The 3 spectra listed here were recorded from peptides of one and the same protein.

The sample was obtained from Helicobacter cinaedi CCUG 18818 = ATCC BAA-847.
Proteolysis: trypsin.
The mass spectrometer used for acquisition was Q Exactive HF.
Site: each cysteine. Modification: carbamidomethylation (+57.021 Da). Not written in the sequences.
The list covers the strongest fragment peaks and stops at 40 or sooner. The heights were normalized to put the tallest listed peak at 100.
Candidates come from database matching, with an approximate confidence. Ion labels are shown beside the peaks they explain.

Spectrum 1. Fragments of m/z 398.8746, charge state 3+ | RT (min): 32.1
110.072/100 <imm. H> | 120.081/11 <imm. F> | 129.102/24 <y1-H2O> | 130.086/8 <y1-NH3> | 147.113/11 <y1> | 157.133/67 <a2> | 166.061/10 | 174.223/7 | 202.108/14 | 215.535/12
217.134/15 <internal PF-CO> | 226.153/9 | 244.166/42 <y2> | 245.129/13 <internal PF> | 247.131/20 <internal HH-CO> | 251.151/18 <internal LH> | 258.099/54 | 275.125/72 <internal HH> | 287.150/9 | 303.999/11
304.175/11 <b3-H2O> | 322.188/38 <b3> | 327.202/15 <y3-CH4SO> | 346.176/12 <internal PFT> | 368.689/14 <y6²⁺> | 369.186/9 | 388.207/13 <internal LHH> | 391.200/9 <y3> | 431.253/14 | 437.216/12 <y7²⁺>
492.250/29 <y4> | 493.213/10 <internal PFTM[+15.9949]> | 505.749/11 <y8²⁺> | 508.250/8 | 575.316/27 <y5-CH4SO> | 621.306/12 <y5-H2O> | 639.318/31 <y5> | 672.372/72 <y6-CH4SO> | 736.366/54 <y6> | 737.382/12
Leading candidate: ALHHPFTM[+15.9949]PK [very strong]

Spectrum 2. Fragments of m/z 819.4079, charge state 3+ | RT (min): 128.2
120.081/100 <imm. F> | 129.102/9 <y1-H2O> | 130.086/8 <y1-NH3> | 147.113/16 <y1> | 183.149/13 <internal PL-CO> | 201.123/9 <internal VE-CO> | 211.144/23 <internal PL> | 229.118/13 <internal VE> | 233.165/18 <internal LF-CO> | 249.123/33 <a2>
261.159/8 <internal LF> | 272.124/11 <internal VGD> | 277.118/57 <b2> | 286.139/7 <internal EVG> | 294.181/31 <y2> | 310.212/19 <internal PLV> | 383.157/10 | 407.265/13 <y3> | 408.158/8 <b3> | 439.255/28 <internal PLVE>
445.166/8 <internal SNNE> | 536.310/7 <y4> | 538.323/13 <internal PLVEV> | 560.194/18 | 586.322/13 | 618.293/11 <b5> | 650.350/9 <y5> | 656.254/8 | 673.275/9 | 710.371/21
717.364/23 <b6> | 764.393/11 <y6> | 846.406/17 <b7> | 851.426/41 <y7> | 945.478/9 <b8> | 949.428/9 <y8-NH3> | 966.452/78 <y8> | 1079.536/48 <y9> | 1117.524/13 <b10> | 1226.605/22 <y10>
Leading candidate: FEMPLVEVGDLFLDSNNEIFK [very strong]

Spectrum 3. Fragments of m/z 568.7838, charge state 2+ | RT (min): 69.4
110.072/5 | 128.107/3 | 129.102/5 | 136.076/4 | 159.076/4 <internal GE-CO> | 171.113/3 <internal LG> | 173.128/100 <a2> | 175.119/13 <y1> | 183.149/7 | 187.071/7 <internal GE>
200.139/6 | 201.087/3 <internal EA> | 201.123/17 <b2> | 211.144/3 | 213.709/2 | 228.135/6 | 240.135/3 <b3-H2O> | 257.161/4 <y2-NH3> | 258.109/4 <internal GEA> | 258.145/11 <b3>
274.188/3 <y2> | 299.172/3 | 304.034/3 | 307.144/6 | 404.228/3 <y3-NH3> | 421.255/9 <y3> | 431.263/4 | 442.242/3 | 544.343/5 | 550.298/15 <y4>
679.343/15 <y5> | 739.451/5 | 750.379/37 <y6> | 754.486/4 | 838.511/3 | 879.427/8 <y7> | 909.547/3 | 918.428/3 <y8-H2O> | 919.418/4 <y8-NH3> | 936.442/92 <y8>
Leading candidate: SLGEAEEFVR [very strong]
Likely co-fragmented peptide: NLAVALITHGK, 2+, precursor 568.84. Ions: b2 228.14, b3 299.17, y4 442.24, y7 739.45, y8 838.51, y9 909.55

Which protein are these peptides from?
Aspartate--tRNA(Asp/Asn) ligase (aspS, A0AAI8MMG7).

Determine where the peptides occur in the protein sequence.
FEMPLVEVGDLFLDSNNEIFK (289-309), SLGEAEEFVR (336-345), ALHHPFTMPK (443-452).

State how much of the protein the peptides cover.
Residues covered: 41; residues in the protein: 579; coverage: 7%.